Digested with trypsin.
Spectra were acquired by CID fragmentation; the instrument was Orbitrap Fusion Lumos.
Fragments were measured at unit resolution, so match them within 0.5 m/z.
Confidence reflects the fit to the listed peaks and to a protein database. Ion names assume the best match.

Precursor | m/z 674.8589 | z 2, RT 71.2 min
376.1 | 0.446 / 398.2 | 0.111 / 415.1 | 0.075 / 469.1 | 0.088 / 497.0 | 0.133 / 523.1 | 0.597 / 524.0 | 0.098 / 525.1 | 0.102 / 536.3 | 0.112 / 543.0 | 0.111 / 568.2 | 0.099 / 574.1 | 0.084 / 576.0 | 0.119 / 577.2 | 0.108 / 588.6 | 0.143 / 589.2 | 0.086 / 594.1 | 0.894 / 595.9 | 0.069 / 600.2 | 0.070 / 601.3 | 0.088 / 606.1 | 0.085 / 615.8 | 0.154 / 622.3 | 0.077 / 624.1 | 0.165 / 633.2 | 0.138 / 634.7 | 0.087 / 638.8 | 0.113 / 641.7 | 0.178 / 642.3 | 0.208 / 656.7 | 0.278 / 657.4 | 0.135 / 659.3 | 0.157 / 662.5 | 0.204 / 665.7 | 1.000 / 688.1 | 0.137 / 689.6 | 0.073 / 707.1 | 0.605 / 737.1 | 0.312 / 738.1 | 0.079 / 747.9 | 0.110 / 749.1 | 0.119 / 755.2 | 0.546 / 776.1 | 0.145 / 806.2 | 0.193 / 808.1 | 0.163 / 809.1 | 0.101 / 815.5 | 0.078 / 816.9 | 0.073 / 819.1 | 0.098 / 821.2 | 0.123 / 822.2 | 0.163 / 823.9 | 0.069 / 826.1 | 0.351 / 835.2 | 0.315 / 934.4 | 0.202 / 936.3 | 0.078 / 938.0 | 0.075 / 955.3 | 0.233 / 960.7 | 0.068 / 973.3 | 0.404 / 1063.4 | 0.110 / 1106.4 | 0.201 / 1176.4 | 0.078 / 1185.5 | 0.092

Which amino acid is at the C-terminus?
K, lysine.

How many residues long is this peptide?
Peptide length = 12 residues.

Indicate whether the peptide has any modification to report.
No modifications to list.

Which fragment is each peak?
y3 at 376.1, y4 at 523.1, y5 at 594.1, y6 at 707.1, y7 at 806.2, y8 at 934.4, y9 at 1063.4, y10 at 1176.4, y10^2+ at 588.6, b4 at 415.1, b5 at 543.0, b7 at 755.2, b8 at 826.1, b9 at 973.3, y5-18 at 576.0, b5-18 at 525.1, b6-18 at 624.1, b8-18 at 808.1, b9-18 at 955.3, precursor-18^2+ at 665.7, y4 M+1 at 524.0, b8-18 M+1 at 809.1

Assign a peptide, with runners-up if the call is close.
1) ATIEQVLAFNDK [almost certain, 99%]